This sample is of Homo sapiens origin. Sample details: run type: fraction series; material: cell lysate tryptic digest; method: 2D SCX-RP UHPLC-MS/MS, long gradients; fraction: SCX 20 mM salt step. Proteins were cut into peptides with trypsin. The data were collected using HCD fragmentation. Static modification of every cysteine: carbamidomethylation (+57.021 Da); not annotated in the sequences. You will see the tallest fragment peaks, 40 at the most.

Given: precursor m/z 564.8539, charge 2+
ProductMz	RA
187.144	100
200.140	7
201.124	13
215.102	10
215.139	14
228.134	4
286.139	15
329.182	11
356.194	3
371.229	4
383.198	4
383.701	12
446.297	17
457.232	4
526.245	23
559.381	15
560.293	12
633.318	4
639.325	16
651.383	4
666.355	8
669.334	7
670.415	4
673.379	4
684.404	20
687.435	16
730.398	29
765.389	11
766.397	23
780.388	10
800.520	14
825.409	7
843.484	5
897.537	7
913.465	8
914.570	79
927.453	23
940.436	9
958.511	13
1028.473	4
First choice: TINLQISLVK, probability 99%
Mods: none | Calculated mass: 1127.6914 Da | Mass error: +1.6 ppm | Share of listed intensity explained: 51% | Bonds covered: 5 of 9 | Protein's organism: Homo sapiens
Annotation: 187.144 -> a2 | 200.140 -> internal IN-CO | 201.124 -> internal IS | 215.139 -> b2 | 228.134 -> internal IN | 329.182 -> b3 | 356.194 -> internal NLQ | 446.297 -> y4 | 559.381 -> y5 | 670.415 -> y6-NH3 | 687.435 -> y6 | 800.520 -> y7 | 897.537 -> y8-NH3 | 914.570 -> y8